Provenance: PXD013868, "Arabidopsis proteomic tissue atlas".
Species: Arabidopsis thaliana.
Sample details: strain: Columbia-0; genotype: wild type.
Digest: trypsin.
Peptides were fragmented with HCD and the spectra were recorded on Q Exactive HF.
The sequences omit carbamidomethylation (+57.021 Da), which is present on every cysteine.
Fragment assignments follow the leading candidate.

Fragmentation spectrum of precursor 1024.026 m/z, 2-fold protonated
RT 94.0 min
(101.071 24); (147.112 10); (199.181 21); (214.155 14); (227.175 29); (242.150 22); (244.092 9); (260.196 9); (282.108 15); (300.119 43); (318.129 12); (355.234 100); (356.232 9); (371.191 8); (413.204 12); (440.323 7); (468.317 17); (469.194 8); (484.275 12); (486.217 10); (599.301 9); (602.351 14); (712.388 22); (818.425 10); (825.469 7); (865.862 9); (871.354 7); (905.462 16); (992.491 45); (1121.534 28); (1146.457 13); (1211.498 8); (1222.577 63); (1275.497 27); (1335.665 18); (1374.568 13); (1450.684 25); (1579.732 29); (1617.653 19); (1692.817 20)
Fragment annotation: Q immonium at 101.071, y1 at 147.112, a2 at 199.181, LQ-CO internal at 214.155, b2 at 227.175, LQ internal at 242.150, y2 at 260.196, TES-H2O internal at 300.119, TES internal at 318.129, b3 at 355.234, QIE internal at 371.191, a4 at 440.323, b4 at 468.317, LQIE internal at 484.275, QIED internal at 486.217, y5 at 602.351, b6 at 712.388, y7 at 818.425, b7 at 825.469, y8 at 905.462, y9 at 992.491, y10 at 1121.534, y11 at 1222.577, y12 at 1335.665, y13 at 1450.684, y14 at 1579.732, y15 at 1692.817
Proposed peptide: ILQIEDLTESSTDNDLIK 0.99
Elemental formula: C87H147N21O35 | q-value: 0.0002 | Protein's organism: Arabidopsis thaliana